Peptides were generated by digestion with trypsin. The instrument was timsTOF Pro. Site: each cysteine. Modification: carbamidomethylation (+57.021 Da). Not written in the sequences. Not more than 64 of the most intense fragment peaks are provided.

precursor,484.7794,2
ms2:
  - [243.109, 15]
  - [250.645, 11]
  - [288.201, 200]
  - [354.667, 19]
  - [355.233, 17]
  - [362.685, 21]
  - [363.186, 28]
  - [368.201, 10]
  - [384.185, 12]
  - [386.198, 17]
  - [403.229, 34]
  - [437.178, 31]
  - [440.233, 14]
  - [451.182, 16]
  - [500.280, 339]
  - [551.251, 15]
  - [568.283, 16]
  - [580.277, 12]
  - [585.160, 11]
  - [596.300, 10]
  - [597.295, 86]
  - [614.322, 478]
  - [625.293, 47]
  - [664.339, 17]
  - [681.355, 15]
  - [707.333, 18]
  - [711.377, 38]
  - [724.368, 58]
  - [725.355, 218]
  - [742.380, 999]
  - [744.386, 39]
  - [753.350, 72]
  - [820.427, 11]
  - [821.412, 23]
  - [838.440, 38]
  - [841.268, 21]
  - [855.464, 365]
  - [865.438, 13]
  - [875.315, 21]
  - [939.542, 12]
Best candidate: ILQNPDIR - confident
Mods: none
Intensity explained: 86%
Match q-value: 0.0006
Order not fixed by the main ion series: I7-R8
Annotation: 243.109: QN internal | 250.645: y4++ | 288.201: y2+ | 355.233: b3+ | 362.685: y6-H2O++ | 363.186: y6-NH3++ | 386.198: y3-NH3+ | 403.229: y3+ | 500.280: y4+ | 597.295: y5-NH3+ | 614.322: y5+ | 681.355: b6+ | 724.368: y6-H2O+ | 725.355: y6-NH3+ | 742.380: y6+ | 838.440: y7-NH3+ | 855.464: y7+